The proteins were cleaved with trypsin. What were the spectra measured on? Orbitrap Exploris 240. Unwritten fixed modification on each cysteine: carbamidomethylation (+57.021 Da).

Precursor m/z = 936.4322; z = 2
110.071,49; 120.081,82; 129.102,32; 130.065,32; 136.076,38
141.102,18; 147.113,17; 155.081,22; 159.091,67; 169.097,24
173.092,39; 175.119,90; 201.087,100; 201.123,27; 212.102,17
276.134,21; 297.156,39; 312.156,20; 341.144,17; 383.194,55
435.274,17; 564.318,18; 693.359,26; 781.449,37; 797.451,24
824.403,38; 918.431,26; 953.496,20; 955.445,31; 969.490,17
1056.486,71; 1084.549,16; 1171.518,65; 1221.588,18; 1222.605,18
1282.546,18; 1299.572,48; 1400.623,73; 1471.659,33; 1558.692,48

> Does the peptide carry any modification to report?
Nope.

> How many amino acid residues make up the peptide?
Length: 16 residues.

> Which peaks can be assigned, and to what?
b2: 201.087
y1: 175.119
imm. F: 120.081
y11: 1400.623
y8: 1056.486
y9: 1171.518
b4-H2O: 383.194
y13: 1558.692
y10: 1299.572
a2: 173.092
y6: 824.403
y12: 1471.659
y7: 955.445
int IS: 201.123
y5: 693.359
y10-NH3: 1282.546
y4: 564.318
y3: 435.274

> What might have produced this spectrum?
1. AEISATQDTMMEEIFR	0.99

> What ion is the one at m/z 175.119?
At m/z 175.119 the ion is y1, which denotes the last residue (R), charge 1+.

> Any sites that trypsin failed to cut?
No site was missed.

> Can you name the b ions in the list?
b2.

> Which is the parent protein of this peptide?
Bleomycin hydrolase (BLMH, A0A5F9CNZ2), residues 219 to 234.